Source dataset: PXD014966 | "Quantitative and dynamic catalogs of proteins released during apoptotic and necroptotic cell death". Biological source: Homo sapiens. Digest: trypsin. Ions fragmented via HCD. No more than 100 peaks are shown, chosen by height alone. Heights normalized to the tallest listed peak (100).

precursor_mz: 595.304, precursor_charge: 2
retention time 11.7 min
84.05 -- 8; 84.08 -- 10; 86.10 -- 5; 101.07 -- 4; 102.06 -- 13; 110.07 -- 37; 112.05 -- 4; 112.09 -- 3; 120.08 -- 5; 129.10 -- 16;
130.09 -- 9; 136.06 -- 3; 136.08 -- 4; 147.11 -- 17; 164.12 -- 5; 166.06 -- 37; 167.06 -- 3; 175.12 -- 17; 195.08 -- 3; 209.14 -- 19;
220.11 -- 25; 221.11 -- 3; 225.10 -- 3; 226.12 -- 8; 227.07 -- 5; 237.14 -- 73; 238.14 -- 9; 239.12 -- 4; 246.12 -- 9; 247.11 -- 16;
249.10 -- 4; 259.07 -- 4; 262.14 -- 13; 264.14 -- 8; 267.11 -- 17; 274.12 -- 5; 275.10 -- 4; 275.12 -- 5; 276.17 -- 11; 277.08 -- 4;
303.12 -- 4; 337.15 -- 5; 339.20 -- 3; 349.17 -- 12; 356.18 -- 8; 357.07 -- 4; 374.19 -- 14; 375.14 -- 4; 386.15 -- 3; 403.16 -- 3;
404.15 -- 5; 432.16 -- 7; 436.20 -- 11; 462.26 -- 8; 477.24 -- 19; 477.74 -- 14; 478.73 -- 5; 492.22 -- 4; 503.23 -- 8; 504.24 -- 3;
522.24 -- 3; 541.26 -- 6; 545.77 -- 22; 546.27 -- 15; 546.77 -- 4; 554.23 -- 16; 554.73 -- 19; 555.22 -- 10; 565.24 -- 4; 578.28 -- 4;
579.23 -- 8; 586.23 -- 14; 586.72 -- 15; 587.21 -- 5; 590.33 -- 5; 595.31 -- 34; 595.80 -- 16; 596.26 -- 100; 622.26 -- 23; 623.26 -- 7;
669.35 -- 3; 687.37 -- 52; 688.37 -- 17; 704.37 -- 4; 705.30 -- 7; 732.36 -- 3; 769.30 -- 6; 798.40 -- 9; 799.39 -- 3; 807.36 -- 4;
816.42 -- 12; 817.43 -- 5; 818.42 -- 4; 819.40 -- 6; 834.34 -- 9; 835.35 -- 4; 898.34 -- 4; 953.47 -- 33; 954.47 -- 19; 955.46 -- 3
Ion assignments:
84.05 → immonium E-H2O
84.08 → immonium K-NH3
86.10 → immonium L/I
101.07 → immonium Q
102.06 → immonium E
110.07 → immonium H
129.10 → y1-H2O
130.09 → y1-NH3
147.11 → y1
209.14 → a2
226.12 → int(PQ)
237.14 → b2
238.14 → b2 isotope
239.12 → int(HE-CO)
249.10 → int(HE-H2O)
262.14 → y2
267.11 → int(HE)
275.12 → int(HH)
339.20 → int(PQL)
349.17 → y3
356.18 → b3-H2O
374.19 → b3
462.26 → y4
477.24 → y8^2+
477.74 → y8^2+ isotope
541.26 → int(PQLSD)
545.77 → y9^2+
546.27 → y9^2+ isotope
546.77 → y9^2+ 2nd isotope
595.31 → prec^2+
669.35 → y6-H2O
687.37 → y6
688.37 → y6 isotope
798.40 → y7-H2O
953.47 → y8
954.47 → y8 isotope
Top hit: VHHEPQLSDK, secure
Mods: none
Chemical formula: C51H80N16O17
Calculated mass: 1188.5887 Da
Share of listed intensity explained: 50%
Backbone bonds with an ion: 8 of 9
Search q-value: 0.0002
Organism: Homo sapiens
Measured neutral mass: 1188.593 Da
Likely interfering peptide: QYEM[+15.9949]GEC[+57.0215]TR/2 at m/z 595.23, with y1 175.12, y2 276.17, y3 436.20, y4 565.24, y5 622.26, y6 769.30, y7 898.34